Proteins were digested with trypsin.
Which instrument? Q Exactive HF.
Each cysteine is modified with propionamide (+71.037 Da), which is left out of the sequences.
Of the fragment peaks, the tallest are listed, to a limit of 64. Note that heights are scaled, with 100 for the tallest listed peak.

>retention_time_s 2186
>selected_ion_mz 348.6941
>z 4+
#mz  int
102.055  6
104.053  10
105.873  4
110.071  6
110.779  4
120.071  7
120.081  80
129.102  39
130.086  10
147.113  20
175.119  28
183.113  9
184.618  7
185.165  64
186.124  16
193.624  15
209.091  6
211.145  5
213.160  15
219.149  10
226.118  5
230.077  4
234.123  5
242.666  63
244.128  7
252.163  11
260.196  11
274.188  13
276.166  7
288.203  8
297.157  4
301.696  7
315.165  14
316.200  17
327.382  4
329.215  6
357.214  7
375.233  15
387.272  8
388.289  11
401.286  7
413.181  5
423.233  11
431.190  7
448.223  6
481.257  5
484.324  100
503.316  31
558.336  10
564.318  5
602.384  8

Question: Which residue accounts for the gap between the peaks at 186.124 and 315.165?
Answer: Peak-to-peak difference 129.041; matches glutamate (E), residue mass 129.043.

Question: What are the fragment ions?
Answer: 147.113 -> y1, 260.196 -> y2, 388.289 -> y3, 503.316 -> y4, 252.163 -> y4++, 602.384 -> y5, 301.696 -> y5++, 375.233 -> y6++, 186.124 -> b2, 315.165 -> b3, 129.102 -> y1-H2O, 130.086 -> y1-NH3, 481.257 -> y8-NH3++, 297.157 -> b3-H2O, 357.214 -> int KEV, 102.055 -> Imm-E, 120.081 -> Imm-F

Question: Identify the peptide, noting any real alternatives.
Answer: GKEVDNFVDKLK
P(correct): 99%
Alternatives: -

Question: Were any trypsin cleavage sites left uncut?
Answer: 2, C-terminal to K2 and K10.

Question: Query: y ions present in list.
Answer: y1, y2, y3, y4, y5 and y6.